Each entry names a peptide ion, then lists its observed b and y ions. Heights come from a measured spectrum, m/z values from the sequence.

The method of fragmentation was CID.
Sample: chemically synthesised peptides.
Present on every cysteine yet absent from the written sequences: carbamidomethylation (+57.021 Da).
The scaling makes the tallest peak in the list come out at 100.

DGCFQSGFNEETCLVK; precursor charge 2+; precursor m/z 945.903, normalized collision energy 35
333.09, 9 "b3"
359.27, 3 "y3"
480.15, 5 "b4"
496.74, 1 "y8²⁺"
519.30, 9 "y4"
570.27, 1 "y9²⁺"
608.21, 12 "b5"
620.34, 18 "y5"
642.30, 1 "y11²⁺"
695.25, 12 "b6"
706.33, 2 "y12²⁺"
749.39, 17 "y6"
752.27, 5 "b7"
779.86, 12 "y13²⁺"
859.88, 10 "y14²⁺"
878.43, 17 "y7"
888.39, 4 "y15²⁺"
899.34, 18 "b8"
992.47, 55 "y8"
1013.38, 5 "b9"
1139.54, 22 "y9"
1142.42, 9 "b10"
1196.56, 69 "y10"
1271.46, 9 "b11"
1283.59, 100 "y11"
1372.51, 6 "b12"
1411.65, 24 "y12"
1532.54, 4 "b13"
1558.72, 12 "y13"
1645.63, 7 "b14"
1744.69, 24 "b15"

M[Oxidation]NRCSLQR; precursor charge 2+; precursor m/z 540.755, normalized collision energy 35
175.12, 9 "y1"
252.15, 1 "y4²⁺"
262.09, 1 "b2"
303.18, 9 "y2"
332.17, 2 "y5²⁺"
333.13, 1 "b5²⁺"
410.22, 8 "y6²⁺"
416.26, 11 "y3"
467.24, 100 "y7²⁺"
503.29, 7 "y4"
578.22, 4 "b4"
663.32, 5 "y5"
665.25, 11 "b5"
778.33, 7 "b6"
819.43, 3 "y6"
906.39, 17 "b7"
933.47, 6 "y7"

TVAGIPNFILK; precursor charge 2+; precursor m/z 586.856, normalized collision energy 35
201.12, 8 "b2"
260.20, 1 "y2"
272.16, 3 "b3"
329.18, 4 "b4"
366.23, 1 "y6²⁺"
373.28, 1 "y3"
422.77, 1 "y7²⁺"
442.27, 24 "b5"
451.28, 1 "y8²⁺"
486.80, 15 "y9²⁺"
520.35, 1 "y4"
536.33, 1 "y10²⁺"
539.32, 1 "b6"
634.39, 1 "y5"
653.36, 1 "b7"
731.45, 100 "y6"
800.43, 1 "b8"
844.53, 4 "y7"
901.55, 13 "y8"
913.51, 2 "b9"
972.59, 56 "y9"
1026.60, 2 "b10"
1071.66, 1 "y10"

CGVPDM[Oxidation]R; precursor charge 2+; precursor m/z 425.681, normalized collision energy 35
175.12, 4 "y1"
218.06, 9 "b2"
267.62, 6 "y4²⁺"
317.13, 85 "b3"
317.15, 85 "y5²⁺"
322.15, 22 "y2"
345.67, 4 "y6²⁺"
414.18, 10 "b4"
437.18, 2 "y3"
529.21, 11 "b5"
534.23, 100 "y4"
633.30, 5 "y5"
676.24, 2 "b6"
690.32, 1 "y6"

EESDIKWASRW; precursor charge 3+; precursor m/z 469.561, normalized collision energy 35
181.10, 1 "y2²⁺"
205.10, 2 "y1"
224.62, 4 "y3²⁺"
259.09, 2 "b2"
260.14, 15 "y4²⁺"
346.12, 1 "b3"
351.67, 1 "b6²⁺"
353.18, 32 "y5²⁺"
361.20, 3 "y2"
417.22, 93 "y6²⁺"
448.23, 100 "y3"
461.15, 6 "b4"
473.77, 16 "y7²⁺"
480.23, 1 "b8²⁺"
519.27, 66 "y4"
523.74, 1 "b9²⁺"
531.28, 31 "y8²⁺"
574.24, 5 "b5"
574.80, 78 "y9²⁺"
639.32, 1 "y10²⁺"
702.33, 2 "b6"
705.35, 20 "y5"

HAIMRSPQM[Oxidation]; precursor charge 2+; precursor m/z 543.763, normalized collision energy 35
166.05, 11 "y1"
209.10, 61 "b2"
227.12, 1 "b4²⁺"
294.11, 2 "y2"
305.17, 3 "b5²⁺"
317.65, 1 "y5²⁺"
322.19, 18 "b3"
348.68, 1 "b6²⁺"
383.17, 1 "y6²⁺"
391.16, 10 "y3"
397.21, 2 "b7²⁺"
439.71, 2 "y7²⁺"
453.23, 11 "b4"
461.24, 39 "b8²⁺"
475.23, 3 "y8²⁺"
478.20, 11 "y4"
609.33, 10 "b5"
634.30, 16 "y5"
696.36, 8 "b6"
765.34, 56 "y6"
793.41, 8 "b7"
878.42, 100 "y7"
921.47, 21 "b8"
949.46, 31 "y8"

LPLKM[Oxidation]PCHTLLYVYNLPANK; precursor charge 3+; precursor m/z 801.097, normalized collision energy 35
226.67, 1 "b4²⁺"
261.16, 1 "y2"
300.18, 1 "b5²⁺"
324.23, 3 "b3"
332.19, 3 "y3"
410.22, 1 "y7²⁺"
429.25, 26 "y4"
452.32, 8 "b4"
497.25, 5 "b8²⁺"
541.29, 4 "y9²⁺"
542.33, 9 "y5"
547.78, 7 "b9²⁺"
599.36, 4 "b5"
604.32, 15 "b10²⁺"
654.37, 7 "y11²⁺"
656.37, 12 "y6"
660.86, 21 "b11²⁺"
742.39, 34 "b12²⁺"
773.42, 27 "y13²⁺"
791.93, 100 "b13²⁺"
819.44, 19 "y7"
853.44, 1 "y14²⁺"
856.44, 3 "b7"
873.46, 9 "b14²⁺"
901.97, 4 "y15²⁺"
918.50, 22 "y8"
930.48, 15 "b15²⁺"
975.48, 8 "y16²⁺"
987.02, 54 "b16²⁺"
993.50, 5 "b8"
1035.55, 5 "b17²⁺"
1039.53, 5 "y17²⁺"
1081.57, 29 "y9"
1094.55, 5 "b9"
1096.07, 7 "y18²⁺"
1128.09, 6 "b19²⁺"
1144.60, 3 "y19²⁺"
1194.65, 13 "y10"
1207.63, 1 "b10"
1307.74, 5 "y11"
1320.72, 4 "b11"
1408.78, 3 "y12"